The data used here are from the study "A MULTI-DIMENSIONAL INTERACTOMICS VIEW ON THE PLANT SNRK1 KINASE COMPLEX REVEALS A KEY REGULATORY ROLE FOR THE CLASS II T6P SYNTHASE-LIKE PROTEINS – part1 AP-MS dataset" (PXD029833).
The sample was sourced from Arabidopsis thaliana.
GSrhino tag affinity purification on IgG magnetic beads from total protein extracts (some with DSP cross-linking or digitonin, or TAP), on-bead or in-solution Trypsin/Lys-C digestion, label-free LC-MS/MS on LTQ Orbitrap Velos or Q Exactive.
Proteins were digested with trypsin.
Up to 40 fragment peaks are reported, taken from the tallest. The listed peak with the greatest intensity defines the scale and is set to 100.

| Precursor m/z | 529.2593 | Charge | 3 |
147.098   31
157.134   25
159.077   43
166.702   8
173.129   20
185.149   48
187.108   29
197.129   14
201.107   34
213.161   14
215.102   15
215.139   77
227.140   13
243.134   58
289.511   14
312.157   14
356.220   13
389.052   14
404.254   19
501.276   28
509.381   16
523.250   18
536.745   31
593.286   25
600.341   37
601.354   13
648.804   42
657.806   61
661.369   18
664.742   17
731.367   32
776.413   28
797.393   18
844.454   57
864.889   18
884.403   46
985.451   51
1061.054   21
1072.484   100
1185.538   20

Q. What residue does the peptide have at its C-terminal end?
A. Lysine, i.e. K.

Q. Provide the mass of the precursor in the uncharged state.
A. 1584.756 Da, obtained as 3 × (m/z − 1.00728).

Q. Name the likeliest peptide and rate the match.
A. SAIELSTSDYDKEK, 0.99

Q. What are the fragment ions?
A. 1072.484 is y9; 657.806 is y11^2; 985.451 is y8; 884.403 is y7; 159.077 is b2; 648.804 is y11-H2O^2; 536.745 is y9^2; 593.286 is y10^2; 404.254 is y3; 356.220 is int(IEL)

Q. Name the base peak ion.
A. That's y9 at m/z 1072.484, in other words the last 9 residues (STSDYDKEK), charge 1+.

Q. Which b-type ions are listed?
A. b2.

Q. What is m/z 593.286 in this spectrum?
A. The m/z 593.286 peak is y10^2, meaning the last 10 residues (LSTSDYDKEK), charge 2+.

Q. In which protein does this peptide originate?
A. Chaperonin CPN60, mitochondrial (CPN60, P29197), residues 381 to 394; the same sequence is also encoded elsewhere (other genes: 1).